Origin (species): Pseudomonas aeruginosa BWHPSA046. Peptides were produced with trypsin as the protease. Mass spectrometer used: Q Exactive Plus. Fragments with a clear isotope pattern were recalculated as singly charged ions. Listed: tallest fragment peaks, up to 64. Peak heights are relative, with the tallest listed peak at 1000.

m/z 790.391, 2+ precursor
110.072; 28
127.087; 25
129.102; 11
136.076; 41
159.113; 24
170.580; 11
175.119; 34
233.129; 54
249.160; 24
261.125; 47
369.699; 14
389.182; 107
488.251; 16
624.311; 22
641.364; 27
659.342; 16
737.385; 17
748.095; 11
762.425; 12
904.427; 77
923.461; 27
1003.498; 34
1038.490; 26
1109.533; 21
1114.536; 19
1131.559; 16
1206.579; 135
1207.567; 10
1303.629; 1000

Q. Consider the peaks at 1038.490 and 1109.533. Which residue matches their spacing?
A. The gap equals 71.043 and corresponds to alanine (A), which has a residue mass of 71.037.

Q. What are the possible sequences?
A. YLPPADGELAYGSAR (confident, 99%)

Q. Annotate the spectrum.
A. {"Imm-Y": 136.076, "y1": 175.119, "a2": 249.160, "y6": 624.311, "y9": 923.461, "y10": 1038.490, "y11": 1109.533, "y12": 1206.579, "y13": 1303.629}

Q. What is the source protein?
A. Sulfite reductase [ferredoxin] (sir_2, A0A5E5R680), residues 299 to 313.

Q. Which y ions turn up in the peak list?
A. y1, y6, y9, y10, y11, y12 and y13.

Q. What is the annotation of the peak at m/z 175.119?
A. The peak at m/z 175.119 is y1: the last residue (R), charge 1+.